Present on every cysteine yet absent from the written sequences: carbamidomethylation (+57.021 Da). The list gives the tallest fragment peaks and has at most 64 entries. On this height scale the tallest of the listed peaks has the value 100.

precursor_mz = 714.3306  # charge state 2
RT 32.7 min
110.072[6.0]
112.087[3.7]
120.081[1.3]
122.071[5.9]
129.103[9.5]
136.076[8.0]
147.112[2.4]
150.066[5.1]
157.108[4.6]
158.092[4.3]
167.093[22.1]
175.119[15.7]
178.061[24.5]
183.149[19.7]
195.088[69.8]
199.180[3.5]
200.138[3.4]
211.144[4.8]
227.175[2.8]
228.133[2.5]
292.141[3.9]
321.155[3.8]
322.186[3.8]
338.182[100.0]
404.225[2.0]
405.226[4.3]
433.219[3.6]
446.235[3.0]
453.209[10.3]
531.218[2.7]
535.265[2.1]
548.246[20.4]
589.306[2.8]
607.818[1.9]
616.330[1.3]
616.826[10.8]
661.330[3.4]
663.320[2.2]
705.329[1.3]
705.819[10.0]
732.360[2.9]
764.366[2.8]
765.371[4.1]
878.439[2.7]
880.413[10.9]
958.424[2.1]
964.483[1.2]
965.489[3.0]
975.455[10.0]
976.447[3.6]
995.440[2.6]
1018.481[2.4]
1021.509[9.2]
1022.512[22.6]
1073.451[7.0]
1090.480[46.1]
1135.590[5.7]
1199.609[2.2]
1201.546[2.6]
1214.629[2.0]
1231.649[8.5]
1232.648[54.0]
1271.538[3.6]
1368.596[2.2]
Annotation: {"175.119": "y1 +R", "338.182": "y2 +Y", "453.209": "y3 +D", "880.413": "y7", "995.440": "y8 +D", "433.219": "b3 +RFE", "548.246": "b4 +D", "661.330": "b5 +L", "732.360": "b6 +A", "975.455": "b8 +QD", "1090.480": "b9 +D", "157.108": "y1-H2O", "158.092": "y1-NH3", "321.155": "y2-NH3", "531.218": "b4-NH3", "958.424": "b8-NH3", "1073.451": "b9-NH3", "405.226": "a3", "705.329": "parent-H2O++", "705.819": "parent-NH3++", "112.087": "imm. R-NH3", "120.081": "imm. F", "136.076": "imm. Y"}
Best candidate: RFEDLAQDDYR, almost certain, 99%
Mods: none
Molecular formula: C61H90N18O22
Error: -0.7 ppm
Measured neutral mass: 1426.647 Da
Order not fixed by the main ion series: R1-E3, Q7-D8
Probable second peptide in the scan: GHPIGSLTQMGTAR/2 at m/z 713.37, with b2 195.088, b3 292.141, y4 404.225, y5 535.265, y6 663.320, y7 764.366, y9 964.483, y10 1021.509, b10 1022.512, y12 1231.649

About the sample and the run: Biological source: Myxococcus xanthus DK 1622. The study asks how PilY1 and four minor pilins contribute to type IVa pilus extension in Myxococcus xanthus. Label-free proteomics was used on whole-cell extracts of cells grown on CTT agar and on pull-downs of tagged PilY1.3 or PilW3 against tagged GFP controls, to find interaction partners within the pilus machine. Sample conditions: strain: DK1622 derivative. The enzyme used for digestion was trypsin. Instrument used: Q Exactive.